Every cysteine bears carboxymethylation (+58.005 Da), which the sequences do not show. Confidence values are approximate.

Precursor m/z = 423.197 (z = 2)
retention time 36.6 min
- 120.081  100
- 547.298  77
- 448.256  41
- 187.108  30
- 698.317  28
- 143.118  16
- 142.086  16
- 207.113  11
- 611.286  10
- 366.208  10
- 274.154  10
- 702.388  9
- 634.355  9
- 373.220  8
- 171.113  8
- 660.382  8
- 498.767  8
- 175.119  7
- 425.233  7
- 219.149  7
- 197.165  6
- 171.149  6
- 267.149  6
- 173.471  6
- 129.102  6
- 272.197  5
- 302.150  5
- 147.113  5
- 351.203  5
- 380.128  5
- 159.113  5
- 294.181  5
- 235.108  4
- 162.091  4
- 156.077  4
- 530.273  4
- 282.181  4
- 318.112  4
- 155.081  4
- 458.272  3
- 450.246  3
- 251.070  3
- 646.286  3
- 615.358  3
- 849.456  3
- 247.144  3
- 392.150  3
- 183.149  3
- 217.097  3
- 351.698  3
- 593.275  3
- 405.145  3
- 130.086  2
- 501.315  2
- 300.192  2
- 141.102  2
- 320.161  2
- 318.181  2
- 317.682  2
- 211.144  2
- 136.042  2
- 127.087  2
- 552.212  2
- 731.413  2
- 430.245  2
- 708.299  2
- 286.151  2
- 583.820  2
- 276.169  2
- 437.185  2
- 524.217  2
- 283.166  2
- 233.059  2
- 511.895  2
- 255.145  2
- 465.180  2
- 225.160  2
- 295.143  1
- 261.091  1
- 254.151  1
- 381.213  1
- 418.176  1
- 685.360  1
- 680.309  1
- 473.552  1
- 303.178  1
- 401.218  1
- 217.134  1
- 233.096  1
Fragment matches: y1 at 147.113, y2 at 294.181, y3 at 351.203, y4 at 448.256, y5 at 611.286, y6 at 698.317, b2 at 235.108, b5 at 552.212, y1-H2O at 129.102, y1-NH3 at 130.086, y2-H2O at 276.169, y4-H2O at 430.245, y6-H2O at 680.309, b2-H2O at 217.097, b3-H2O at 380.128, a2 at 207.113, a5 at 524.217, internal-PGF at 302.150, internal-M(diox)PG at 318.112, internal-SM(diox)PG at 405.145, internal-M(diox)PGF at 465.180, immonium F at 120.081
Assignment: FSM(diox)PGFK
Probability: 0.90
Modifications: dioxidation on M3 | Elemental formula: C39H56N8O11S | Share of listed intensity explained: 40% | Bonds covered: 6 of 6 | Residues whose order the peaks leave open: none

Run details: The sample was prepared from Sus scrofa. Sample conditions: material: small intestinal submucosa; treatment: decellularized (commercial). The proteins had been digested by trypsin. Spectra were acquired on Orbitrap Fusion.